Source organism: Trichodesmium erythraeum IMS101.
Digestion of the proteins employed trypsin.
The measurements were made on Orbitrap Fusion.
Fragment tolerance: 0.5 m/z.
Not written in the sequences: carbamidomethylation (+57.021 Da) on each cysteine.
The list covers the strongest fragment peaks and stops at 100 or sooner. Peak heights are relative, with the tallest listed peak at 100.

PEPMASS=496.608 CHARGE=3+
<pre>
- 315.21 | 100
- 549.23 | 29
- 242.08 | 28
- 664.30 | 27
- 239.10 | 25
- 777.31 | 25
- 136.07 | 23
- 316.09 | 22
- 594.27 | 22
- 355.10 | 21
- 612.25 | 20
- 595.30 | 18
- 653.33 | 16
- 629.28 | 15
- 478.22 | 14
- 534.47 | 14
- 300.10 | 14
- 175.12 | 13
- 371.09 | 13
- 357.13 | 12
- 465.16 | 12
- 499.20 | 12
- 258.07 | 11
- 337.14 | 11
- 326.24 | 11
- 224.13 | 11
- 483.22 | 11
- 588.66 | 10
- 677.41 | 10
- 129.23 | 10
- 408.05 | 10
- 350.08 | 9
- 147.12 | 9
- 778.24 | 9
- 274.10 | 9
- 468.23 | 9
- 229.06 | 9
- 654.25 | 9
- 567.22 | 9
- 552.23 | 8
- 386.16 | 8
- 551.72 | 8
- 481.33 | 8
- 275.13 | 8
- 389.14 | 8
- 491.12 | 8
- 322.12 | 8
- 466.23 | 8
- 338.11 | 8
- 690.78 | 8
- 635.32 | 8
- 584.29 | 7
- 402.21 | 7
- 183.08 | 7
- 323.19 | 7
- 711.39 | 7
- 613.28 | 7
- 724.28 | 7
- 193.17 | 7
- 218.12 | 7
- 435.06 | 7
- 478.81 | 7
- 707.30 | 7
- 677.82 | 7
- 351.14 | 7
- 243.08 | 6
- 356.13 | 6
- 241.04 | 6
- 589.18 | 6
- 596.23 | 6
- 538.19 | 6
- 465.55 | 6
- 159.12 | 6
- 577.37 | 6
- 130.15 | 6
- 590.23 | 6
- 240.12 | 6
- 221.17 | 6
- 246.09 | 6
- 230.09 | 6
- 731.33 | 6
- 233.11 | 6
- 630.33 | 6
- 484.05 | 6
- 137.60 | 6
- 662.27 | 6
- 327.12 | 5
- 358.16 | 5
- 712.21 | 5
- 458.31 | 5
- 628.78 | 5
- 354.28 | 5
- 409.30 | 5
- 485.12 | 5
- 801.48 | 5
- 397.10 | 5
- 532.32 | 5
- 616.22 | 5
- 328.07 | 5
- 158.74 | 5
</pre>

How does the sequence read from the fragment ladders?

Charge 3+ and m/z 496.608 put the neutral mass of the precursor at 1486.802 Da.

Here is the y series, read from the C-terminus and starting from water plus a proton (19.018):
y1 147.12: +128.10 = K/Q
y2 218.12: +71.00 = A
y3 315.21: +97.09 = P
y4 478.22: +163.01 = Y
y5 549.23: +71.01 = A
y6 664.30: +115.07 = D
y7 777.31: +113.01 = L/I
From the last y ion to the intact peptide (MH+): 710.50 = a gap, not read here

b series, read from the N-terminus, starting from a proton (1.007):
b2 242.08: +241.07 = a gap (could be K/Q + L/I, in either order)
b3 355.10: +113.02 = L/I
b4 483.22: +128.12 = K/Q
b5 612.25: +129.03 = E
b6 711.39: +99.14 = V

Result: [gap 241.07]L(K/Q)EVLDAYPA(K/Q), incomplete where a mass is shown. L = Leu or Ile.

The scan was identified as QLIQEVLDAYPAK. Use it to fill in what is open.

241.07 = QL (calculated 241.143)
Total: 1486.803 Da calculated, 1486.802 Da from the precursor.

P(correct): 99%
Fragment annotation: 136.07 imm(Y), 147.12 y1, 218.12 y2, 242.08 b2, 315.21 y3, 337.14 b3-H2O, 355.10 b3, 389.14 y7^2, 478.22 y4, 483.22 b4, 549.23 y5, 567.22 y10^2, 594.27 b5-H2O, 612.25 b5, 613.28 b5 isotope, 664.30 y6, 711.39 b6, 777.31 y7, 778.24 y7 isotope